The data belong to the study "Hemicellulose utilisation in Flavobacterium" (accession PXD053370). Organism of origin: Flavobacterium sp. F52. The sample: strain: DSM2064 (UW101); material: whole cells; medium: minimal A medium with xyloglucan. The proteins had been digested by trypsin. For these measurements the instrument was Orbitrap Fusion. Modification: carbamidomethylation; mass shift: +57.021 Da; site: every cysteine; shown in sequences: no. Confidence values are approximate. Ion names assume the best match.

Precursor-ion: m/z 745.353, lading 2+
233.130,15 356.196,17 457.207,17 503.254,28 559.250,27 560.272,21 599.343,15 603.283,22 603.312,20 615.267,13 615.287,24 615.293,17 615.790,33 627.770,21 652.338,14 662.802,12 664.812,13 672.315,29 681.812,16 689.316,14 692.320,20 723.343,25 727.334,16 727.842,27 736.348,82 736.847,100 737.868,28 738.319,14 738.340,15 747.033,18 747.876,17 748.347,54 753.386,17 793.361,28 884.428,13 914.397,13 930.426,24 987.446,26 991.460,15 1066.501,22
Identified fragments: 692.320 y7; 793.361 y8; 930.426 y9; 987.446 y10; 615.293 y12++; 503.254 b4; 560.272 b5; 457.207 b8++; 356.196 b3-H2O; 627.770 b12-H2O++; 233.130 a2; 736.348 precursor-H2O++; 736.847 precursor-NH3++
Peptide matches:
  [Delta:H(2)C(2)]-FSIEGHTDNTGSAK (0.35)